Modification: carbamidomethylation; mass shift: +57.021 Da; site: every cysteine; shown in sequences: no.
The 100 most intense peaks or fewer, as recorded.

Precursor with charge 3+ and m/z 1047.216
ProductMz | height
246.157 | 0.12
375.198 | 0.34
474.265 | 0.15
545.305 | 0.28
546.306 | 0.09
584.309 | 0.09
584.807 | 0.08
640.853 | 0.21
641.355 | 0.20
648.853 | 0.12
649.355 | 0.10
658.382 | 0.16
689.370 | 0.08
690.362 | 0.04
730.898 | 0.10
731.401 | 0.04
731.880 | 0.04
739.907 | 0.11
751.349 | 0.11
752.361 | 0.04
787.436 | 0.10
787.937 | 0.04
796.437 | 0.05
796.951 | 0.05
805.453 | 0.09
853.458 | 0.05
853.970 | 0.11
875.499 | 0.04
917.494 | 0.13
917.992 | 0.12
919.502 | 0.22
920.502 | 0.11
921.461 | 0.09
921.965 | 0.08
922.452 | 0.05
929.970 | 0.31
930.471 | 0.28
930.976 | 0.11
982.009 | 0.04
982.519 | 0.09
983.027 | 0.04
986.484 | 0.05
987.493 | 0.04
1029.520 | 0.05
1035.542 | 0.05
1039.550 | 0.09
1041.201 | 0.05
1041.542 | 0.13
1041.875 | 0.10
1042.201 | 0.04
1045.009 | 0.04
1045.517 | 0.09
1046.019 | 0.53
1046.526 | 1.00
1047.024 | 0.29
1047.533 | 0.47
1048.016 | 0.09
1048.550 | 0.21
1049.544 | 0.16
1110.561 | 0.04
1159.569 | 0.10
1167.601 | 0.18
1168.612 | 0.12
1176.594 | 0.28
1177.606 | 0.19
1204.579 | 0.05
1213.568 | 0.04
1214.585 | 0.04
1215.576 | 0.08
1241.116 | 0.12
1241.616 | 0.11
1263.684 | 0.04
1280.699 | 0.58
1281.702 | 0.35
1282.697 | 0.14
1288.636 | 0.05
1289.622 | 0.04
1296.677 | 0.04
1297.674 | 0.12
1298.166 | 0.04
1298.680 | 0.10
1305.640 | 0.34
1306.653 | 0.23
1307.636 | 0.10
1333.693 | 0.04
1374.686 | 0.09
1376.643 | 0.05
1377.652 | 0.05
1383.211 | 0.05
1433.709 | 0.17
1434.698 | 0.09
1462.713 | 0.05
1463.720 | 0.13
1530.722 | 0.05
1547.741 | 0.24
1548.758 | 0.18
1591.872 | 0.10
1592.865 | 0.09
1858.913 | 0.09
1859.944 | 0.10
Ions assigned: y(2) +AR (246.157), y(3) +E (375.198), y(4) +V (474.265), y(5) +A (545.305), y(6) +L (658.382), y(7) +F (805.453), y(8) +N (919.502), y(10) +QE (1176.594), y(11) +E (1305.640), y(12) +Q (1433.709), y(13) +N (1547.741), y(16) +PTL (1858.913), y(16)(2+) (929.970), b(8) (875.499), b(10) +YE (1167.601), b(10)(2+) (584.309), b(11) +L (1280.699), b(11)(2+) (640.853), b(12)(2+) +P (689.370), b(13)(2+) +T (739.907), b(14) +L (1591.872), b(14)(2+) (796.437), b(15)(2+) +N (853.458), b(16)(2+) +Q (917.494), b(17)(2+) +E (982.009), b(19)(2+) +QE (1110.561), b(21)(2+) +NF (1241.116), b(22)(2+) +L (1297.674), y(7)-H2O (787.436), y(10)-NH3 (1159.569), y(11)-NH3 (1288.636), y(13)-NH3 (1530.722), y(16)-NH3(2+) (921.461), b(11)-NH3 (1263.684), b(13)-H2O(2+) (730.898), prec-NH3(3+) (1041.201), y(5) isotope (546.306), b(10)(2+) isotope (584.807), b(11)(2+) isotope (641.355), b(13)-H2O(2+) isotope (731.401), b(16)(2+) isotope (917.992), y(8) isotope (920.502), y(16)-NH3(2+) isotope (921.965), y(16)(2+) isotope (930.471), y(16)(2+) 2nd isotope (930.976), b(17)(2+) isotope (982.519), b(17)(2+) 2nd isotope (983.027), prec-NH3(3+) isotope (1041.542), prec-NH3(3+) 2nd isotope (1041.875), prec-NH3(3+) 3rd isotope (1042.201), b(10) isotope (1168.612), y(10) isotope (1177.606), b(21)(2+) isotope (1241.616), b(11) isotope (1281.702), b(11) 2nd isotope (1282.697), b(22)(2+) isotope (1298.166), y(11) isotope (1306.653), b(14) isotope (1592.865)
Hits:
#1 KAPLHNLTYELPTLNQEQENFLAVEAR via the M+1 peak	0.90
Molecular formula: C140H220N38O44 | Backbone bonds with an ion: 16 of 26 | From protein: Mis18-binding protein 1 (MIS18BP1, Q6P0N0) | Position in protein: 211-237 | Taxon: Homo sapiens | Observed mass: 3138.626 Da (M+1 peak)

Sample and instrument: Sample: Homo sapiens. The sample: strain: U2OS; treatment: hydroxyurea; time: 24 h; extract: His10-SUMO-2 conjugate purification (denaturing). The sample was digested using trypsin. The method of fragmentation was HCD.